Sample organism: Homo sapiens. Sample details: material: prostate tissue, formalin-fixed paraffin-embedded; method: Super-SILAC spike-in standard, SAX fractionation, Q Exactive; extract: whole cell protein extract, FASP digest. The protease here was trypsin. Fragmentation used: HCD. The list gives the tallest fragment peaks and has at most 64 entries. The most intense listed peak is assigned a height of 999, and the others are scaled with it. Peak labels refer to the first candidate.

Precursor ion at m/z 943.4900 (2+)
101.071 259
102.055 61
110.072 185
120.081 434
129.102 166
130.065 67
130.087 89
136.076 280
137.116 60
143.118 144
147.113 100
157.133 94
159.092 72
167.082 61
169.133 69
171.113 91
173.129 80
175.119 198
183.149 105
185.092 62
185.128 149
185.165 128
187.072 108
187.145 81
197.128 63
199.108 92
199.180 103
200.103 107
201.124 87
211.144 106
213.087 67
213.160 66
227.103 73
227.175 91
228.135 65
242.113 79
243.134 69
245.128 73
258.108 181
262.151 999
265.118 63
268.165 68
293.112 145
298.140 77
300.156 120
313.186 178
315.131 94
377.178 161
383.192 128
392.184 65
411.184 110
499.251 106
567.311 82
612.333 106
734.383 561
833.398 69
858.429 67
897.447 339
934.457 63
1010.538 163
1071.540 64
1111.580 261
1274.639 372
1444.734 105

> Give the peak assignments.
175.119 -> y1 +R, 262.151 -> y2 +S, 377.178 -> y3 +N(deam), 734.383 -> y6 +PFI, 897.447 -> y7 +Y, 1010.538 -> y8 +L, 1111.580 -> y9 +T, 1274.639 -> y10 +Y, 1444.734 -> y12 +GI, 185.128 -> b2 +LA, 313.186 -> b3 +Q, 499.251 -> b5 +EG, 612.333 -> b6 +I, 858.429 -> b8-H2O, 157.133 -> a2, 143.118 -> internal-GI-CO, 171.113 -> internal-GI, 187.072 -> internal-EG, 200.103 -> internal-AQ, 245.128 -> internal-PF, 258.108 -> internal-QE, 265.118 -> internal-YT, 300.156 -> internal-EGI, 315.131 -> internal-QEG, 101.071 -> Imm-Q, 102.055 -> Imm-E, 120.081 -> Imm-F, 136.076 -> Imm-Y

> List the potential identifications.
LAQEGIYTLYPFIN(deam)SR
Confidence: confident
Other possibilities: nothing close

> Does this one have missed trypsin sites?
None present.

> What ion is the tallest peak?
The identity of the m/z 262.151 peak is y2: the last 2 residues (SR), charge 1+.